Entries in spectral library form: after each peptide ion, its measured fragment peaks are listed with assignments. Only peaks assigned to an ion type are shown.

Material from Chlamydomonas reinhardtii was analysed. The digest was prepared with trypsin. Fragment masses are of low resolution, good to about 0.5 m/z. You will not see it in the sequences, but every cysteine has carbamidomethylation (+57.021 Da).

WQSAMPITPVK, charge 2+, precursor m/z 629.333
944.6 : 50 y(9)+ M+1; 943.6 : 100 y(9)+; 856.5 : 17 y(8)+; 785.5 : 15 y(7)+
655.5 : 12 y(6)+ M+1; 654.5 : 40 y(6)+; 620.1 : 80 parent-H2O++; 604.3 : 23 b(5)+
315.1 : 28 b(2)+; 298.2 : 22 b(2)-NH3+
Confidence: very strong, 99%

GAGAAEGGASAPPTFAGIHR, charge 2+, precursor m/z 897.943
1339.8 : 6 y(14)+ M+1; 1338.8 : 13 y(14)+; 1281.8 : 5 y(13)+; 1154.7 : 13 y(11)+ M+1
1153.7 : 18 y(11)+; 1066.7 : 14 y(10)+; 996.7 : 37 y(9)+ M+1; 995.6 : 100 y(9)+
889.1 : 7 parent-H2O++; 879.5 : 11 b(12)-H2O+; 800.3 : 12 b(11)+; 783.3 : 6 b(11)-H2O+ M+1
782.4 : 20 b(11)-H2O+; 729.4 : 4 b(10)+; 711.4 : 9 b(10)-H2O+; 700.5 : 4 y(6)+
624.3 : 6 b(9)-H2O+; 482.2 : 5 y(4)+
Confidence: very strong, 99%

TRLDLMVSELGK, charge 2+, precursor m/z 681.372
1216.8 : 27 b(11)+ M+1; 1215.7 : 44 b(11)+; 1159.8 : 30 b(10)+ M+1; 1158.7 : 78 b(10)+
1104.7 : 20 y(10)+; 1046.6 : 37 b(9)+ M+1; 1045.6 : 100 b(9)+; 916.5 : 25 b(8)+
876.5 : 53 y(8)+; 829.5 : 62 b(7)+; 730.4 : 43 b(6)+; 672.3 : 99 parent-H2O++
632.4 : 22 y(6)+; 533.3 : 34 y(5)+; 486.2 : 59 b(4)+; 317.2 : 34 y(3)+
Confidence: very strong, 99%

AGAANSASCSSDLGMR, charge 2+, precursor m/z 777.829
1285.7 : 16 y(12)+ M+1; 1284.6 : 28 y(12)+; 1192.6 : 10 b(13)+; 1171.6 : 14 y(11)+ M+1
1170.6 : 37 y(11)+; 1084.6 : 22 y(10)+ M+1; 1083.6 : 49 y(10)+; 1079.5 : 17 b(12)+
1013.5 : 36 y(9)+ M+1; 1012.5 : 100 y(9)+; 926.5 : 10 y(8)+ M+1; 925.4 : 40 y(8)+
769.1 : 49 parent-H2O++; 766.5 : 13 y(7)+ M+1; 765.4 : 36 y(7)+; 713.9 : 10 y(14)++
678.5 : 32 y(6)+ or y(13)++; 643.0 : 42 y(12)++; 613.3 : 10 b(8)-NH3+; 526.2 : 20 b(7)-NH3+
525.3 : 10 b(7)-H2O+; 476.3 : 23 y(4)+; 455.2 : 13 b(6)-NH3+; 363.2 : 25 y(3)+
Confidence: very strong, 99%